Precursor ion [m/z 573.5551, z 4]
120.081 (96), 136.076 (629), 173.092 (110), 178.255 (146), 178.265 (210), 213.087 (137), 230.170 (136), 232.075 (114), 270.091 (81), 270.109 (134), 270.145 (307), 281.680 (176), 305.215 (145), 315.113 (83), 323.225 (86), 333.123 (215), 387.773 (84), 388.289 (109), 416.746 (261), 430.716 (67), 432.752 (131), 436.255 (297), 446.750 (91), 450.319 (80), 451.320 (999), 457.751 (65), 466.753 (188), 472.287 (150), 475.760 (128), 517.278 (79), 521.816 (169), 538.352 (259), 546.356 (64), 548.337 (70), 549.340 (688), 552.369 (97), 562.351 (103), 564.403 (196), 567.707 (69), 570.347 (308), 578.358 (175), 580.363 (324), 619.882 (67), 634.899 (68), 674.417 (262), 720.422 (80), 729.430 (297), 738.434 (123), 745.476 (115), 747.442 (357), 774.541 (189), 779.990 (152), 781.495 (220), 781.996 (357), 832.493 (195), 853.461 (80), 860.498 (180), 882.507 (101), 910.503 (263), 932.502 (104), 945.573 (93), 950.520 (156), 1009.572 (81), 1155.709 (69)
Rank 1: [TMTpro]-MLPTYVC[Carbamidomethyl]ATPDGTEK[TMTpro] [confident, 99%]
PTMs: a TMTpro tag on the N-terminus, carbamidomethylation on C7 and a TMTpro tag on K15
Calculated mass: 2290.1834 Da
Error: +3.4 ppm
Explained intensity: 56%
Cleavages seen: 10 of 14
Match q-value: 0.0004
Protein: Hexokinase-2 (Hk2, O08528)
Residues whose order the peaks leave open: P3-T4, C7-T9, G12-T13
Fragment assignments:
y1	451.32
b2	549.34
imm. Y	136.08
b4	747.44
y2	580.36
internal-ATP	270.15
b1	436.26
b4-H2O	729.43
b5	910.50
internal-C[Carbamidomethyl]AT	333.12
y6-H2O++	466.75
y2-H2O++	281.68
y6	950.52
tag ion	305.22
internal-PD	213.09
internal-PDG	270.11
y6++	475.76
y4	738.43
internal-C[Carbamidomethyl]A	232.08
internal-AT	173.09
y6-H2O	932.50
y2-H2O	562.35
a5	882.51
internal-C[Carbamidomethyl]AT-H2O	315.11
b6	1009.57
y5	853.46
y4-H2O	720.42
y7-H2O++	517.28

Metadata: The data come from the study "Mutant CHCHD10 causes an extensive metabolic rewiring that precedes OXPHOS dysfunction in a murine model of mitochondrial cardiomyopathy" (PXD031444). organism=Mus musculus. Proteins were proteolysed with trypsin. Acquired on Orbitrap Fusion Lumos with HCD.